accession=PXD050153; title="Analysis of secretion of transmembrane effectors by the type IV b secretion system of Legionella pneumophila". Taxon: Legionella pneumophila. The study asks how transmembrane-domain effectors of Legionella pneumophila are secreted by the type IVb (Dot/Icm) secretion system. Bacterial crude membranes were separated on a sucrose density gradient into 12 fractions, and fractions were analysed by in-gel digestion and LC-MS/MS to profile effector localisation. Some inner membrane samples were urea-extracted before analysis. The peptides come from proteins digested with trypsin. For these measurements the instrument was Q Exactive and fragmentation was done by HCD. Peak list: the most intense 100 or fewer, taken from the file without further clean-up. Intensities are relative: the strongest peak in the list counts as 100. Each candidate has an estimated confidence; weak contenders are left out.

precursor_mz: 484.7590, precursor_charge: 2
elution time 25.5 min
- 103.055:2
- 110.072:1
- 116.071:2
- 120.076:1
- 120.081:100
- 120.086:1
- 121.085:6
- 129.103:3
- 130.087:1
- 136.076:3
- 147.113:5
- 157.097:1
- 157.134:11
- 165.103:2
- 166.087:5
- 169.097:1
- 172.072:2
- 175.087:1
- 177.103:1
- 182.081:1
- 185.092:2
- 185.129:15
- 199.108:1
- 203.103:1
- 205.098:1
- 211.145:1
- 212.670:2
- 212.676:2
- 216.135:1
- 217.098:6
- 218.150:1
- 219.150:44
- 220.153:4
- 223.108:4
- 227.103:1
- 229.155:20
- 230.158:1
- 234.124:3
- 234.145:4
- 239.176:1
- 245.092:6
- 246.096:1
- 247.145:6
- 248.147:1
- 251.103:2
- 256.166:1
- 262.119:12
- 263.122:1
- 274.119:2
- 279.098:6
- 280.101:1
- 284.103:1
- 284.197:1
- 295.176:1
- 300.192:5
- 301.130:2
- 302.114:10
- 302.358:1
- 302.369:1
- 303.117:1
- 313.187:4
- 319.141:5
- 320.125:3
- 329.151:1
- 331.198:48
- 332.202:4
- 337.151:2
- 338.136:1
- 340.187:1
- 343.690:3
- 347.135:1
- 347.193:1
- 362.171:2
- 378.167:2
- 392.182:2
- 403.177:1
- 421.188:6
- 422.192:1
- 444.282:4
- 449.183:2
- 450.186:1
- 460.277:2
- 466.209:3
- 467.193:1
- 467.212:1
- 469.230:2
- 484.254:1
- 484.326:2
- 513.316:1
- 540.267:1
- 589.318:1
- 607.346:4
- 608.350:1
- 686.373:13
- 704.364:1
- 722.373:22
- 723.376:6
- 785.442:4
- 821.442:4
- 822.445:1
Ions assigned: Imm-F at 120.08 | y3 at 331.20 | a2 at 219.15 | y6 at 722.37 | y6 isotope at 723.38 | internal-DY at 279.10 | Imm-F isotope at 121.09 | b2 at 247.15 | y1 at 147.11 | y2 at 234.15 | y5 at 607.35 | y4 at 444.28 | y3-H2O at 313.19 | y7 at 821.44 | y3 isotope at 332.20 | a2 isotope at 220.15 | Imm-Y at 136.08 | y1-H2O at 129.10 | b3 at 362.17 | internal-PS at 185.09 | internal-VDY at 378.17 | internal-DY-CO at 251.10 | internal-DYL at 392.18 | y7 isotope at 822.45 | y1-NH3 at 130.09 | internal-DY isotope at 280.10 | y2-H2O at 216.14 | y5 isotope at 608.35 | internal-LP at 211.15 | y6-H2O at 704.36 | b2 isotope at 248.15 | internal-PS-CO at 157.10
Matches:
  FVDYLPSK [99%]
Modified residues: none | Chemical formula: C47H69N9O13 | Monoisotopic mass: 967.5015 Da | Error: +2.0 ppm | Intensity explained: 61% | Bonds covered: 7 of 7 | Termini: one end was not made by the enzyme | Order not shown by the fragments: none